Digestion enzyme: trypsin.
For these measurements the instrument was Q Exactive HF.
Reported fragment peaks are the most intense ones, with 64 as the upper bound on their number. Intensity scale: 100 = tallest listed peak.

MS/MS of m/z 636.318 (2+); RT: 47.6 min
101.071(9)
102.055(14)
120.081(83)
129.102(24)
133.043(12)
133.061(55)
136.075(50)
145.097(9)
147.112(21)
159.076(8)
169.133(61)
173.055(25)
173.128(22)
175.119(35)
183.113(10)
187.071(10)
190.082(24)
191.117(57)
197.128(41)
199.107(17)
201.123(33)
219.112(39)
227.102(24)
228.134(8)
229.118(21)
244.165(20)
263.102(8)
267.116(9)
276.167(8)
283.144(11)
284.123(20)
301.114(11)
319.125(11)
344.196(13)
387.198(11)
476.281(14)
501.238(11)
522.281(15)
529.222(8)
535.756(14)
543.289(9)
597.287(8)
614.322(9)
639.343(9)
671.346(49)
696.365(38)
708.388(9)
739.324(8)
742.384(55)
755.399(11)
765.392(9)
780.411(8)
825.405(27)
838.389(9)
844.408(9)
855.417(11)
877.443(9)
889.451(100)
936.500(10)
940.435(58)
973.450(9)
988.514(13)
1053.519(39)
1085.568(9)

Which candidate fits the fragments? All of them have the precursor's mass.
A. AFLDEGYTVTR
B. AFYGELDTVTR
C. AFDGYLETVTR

Pick A, AFLDEGYTVTR. b and y ion matches: 9 for A, 5 for B and 5 for C.

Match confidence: confident, 99%
Explained peaks: imm E (102.055), imm F (120.081), imm Y (136.075), y1 (175.119), a2 (191.117), b2 (219.112), y2 (276.167), y4 (476.281), y5 (639.343), y6 (696.365), y7 (825.405), y8 (940.435), y9 (1053.519)